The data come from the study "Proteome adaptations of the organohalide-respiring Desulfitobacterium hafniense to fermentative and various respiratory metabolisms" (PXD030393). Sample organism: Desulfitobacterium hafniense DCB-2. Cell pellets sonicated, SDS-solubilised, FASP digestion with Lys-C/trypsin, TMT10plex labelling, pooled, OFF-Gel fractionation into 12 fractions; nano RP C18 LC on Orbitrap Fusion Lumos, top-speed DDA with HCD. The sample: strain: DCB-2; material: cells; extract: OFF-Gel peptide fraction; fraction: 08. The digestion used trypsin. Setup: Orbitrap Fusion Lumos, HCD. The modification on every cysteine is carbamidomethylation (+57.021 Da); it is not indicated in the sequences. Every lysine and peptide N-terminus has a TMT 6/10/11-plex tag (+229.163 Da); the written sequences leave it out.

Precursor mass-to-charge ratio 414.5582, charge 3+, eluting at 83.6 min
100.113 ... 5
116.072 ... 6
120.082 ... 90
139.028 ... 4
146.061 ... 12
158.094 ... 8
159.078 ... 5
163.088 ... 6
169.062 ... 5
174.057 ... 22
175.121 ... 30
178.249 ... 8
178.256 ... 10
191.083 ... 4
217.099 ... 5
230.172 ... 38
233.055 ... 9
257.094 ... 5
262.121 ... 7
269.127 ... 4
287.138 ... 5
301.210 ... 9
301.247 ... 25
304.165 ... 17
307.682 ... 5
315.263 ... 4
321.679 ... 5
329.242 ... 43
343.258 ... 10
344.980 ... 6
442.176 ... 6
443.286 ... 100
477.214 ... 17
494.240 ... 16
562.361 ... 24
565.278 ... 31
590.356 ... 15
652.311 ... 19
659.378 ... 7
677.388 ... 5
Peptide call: VNFSAW(kyn)ER
How sure: 0.90
Formula: C53[13C]4H85N14[15N]O16
Intensity explained: 77%
Bonds covered: 7 of 7
Precursor neutral mass: 1240.653 Da
Ion assignments: {"120.082": "immonium F", "158.094": "y1-NH3+", "159.078": "internal SA", "175.121": "y1+", "230.172": "whole tag", "262.121": "internal NF", "287.138": "y2-NH3+", "301.247": "a1+", "304.165": "y2+", "329.242": "b1+", "443.286": "b2+", "477.214": "y3-NH3+", "494.240": "y3+", "562.361": "a3+", "565.278": "y4+", "590.356": "b3+", "652.311": "y5+", "659.378": "b4-H2O+", "677.388": "b4+"}